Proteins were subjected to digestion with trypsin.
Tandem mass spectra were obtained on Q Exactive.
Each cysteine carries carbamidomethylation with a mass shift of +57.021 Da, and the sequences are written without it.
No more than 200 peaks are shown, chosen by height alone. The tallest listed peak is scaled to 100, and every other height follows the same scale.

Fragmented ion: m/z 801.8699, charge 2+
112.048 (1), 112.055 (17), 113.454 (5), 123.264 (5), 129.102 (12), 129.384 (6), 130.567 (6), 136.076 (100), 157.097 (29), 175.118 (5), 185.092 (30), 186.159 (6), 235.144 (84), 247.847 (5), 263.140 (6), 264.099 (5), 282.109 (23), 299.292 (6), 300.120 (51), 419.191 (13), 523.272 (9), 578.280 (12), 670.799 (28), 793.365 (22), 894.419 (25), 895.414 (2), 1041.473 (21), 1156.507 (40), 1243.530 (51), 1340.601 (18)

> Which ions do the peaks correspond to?
578.280 y5, 793.365 y7 +SQ, 894.419 y8 +T, 1041.473 y9 +F, 1156.507 y10 +D, 1243.530 y11 +S, 1340.601 y12 +P, 670.799 y12(2+), 263.140 b2 +YV, 129.102 y1-H2O, 235.144 a2, 157.097 internal-PS-CO, 185.092 internal-PS, 282.109 internal-PSD-H2O, 300.120 internal-PSD, 136.076 imm. Y

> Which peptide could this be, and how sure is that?
- YVPSDFTSQSTQDK (99%)

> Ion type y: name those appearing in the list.
y5, y7, y8, y9, y10, y11 and y12.